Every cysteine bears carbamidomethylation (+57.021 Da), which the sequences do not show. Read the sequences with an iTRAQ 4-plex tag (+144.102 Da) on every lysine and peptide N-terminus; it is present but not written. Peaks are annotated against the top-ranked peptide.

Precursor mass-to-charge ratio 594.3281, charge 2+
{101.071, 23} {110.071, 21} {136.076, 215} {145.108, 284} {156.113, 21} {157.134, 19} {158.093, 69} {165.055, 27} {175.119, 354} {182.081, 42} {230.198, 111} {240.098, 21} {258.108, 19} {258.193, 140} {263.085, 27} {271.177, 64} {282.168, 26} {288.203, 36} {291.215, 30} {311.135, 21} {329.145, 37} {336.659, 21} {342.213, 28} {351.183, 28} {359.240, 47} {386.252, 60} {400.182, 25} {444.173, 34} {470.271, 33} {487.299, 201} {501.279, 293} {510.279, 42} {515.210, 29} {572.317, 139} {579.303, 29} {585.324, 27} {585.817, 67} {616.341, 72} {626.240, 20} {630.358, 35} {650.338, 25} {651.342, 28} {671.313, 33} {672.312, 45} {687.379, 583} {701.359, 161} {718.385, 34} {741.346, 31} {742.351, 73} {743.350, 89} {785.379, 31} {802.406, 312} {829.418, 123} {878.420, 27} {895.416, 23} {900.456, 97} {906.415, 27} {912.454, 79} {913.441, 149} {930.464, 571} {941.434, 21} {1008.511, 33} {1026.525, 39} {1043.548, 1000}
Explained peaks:
- y1 +R, 175.119
- y2 +L, 288.203
- y3 +A, 359.240
- y4 +Q, 487.299
- y5 +E, 616.341
- y6 +A, 687.379
- y7 +D, 802.406
- y8 +Q, 930.464
- b1 +L, 258.193
- b2 +Q, 386.252
- b3 +D, 501.279
- b4 +A, 572.317
- b5 +E, 701.359
- b6 +Q, 829.418
- b7 +A, 900.456
- y1-NH3, 158.093
- y2-NH3, 271.177
- y3-NH3, 342.213
- y4-NH3, 470.271
- y7-NH3, 785.379
- y8-H2O, 912.454
- y8-NH3, 913.441
- a1, 230.198
- precursor-H2O++, 585.324
- precursor-NH3++, 585.817
- int EQ-H2O, 240.098
- int EQ, 258.108
- int AEQ-H2O, 311.135
- int AEQ, 329.145
- int AEQA, 400.182
- int QDAE, 444.173
- immonium Q, 101.071
- cleaved tag, 145.108
Match: LQDAEQALR, secure, 99%
Molecular formula: C47[13C]3H86N15[15N]O17
Precursor error: -1.0 ppm
Explained intensity: 67%
Cleavages seen: 8 of 8
Measured neutral mass: 1186.642 Da

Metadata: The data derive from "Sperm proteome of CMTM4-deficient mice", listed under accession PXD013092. Derived from Mus musculus. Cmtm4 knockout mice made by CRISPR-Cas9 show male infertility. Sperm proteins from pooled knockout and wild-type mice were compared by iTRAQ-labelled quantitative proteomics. Sample conditions: material: sperm; itraq mix: Cmtm4 knockout and wild type. The proteins had been digested by trypsin. These spectra were measured on Q Exactive.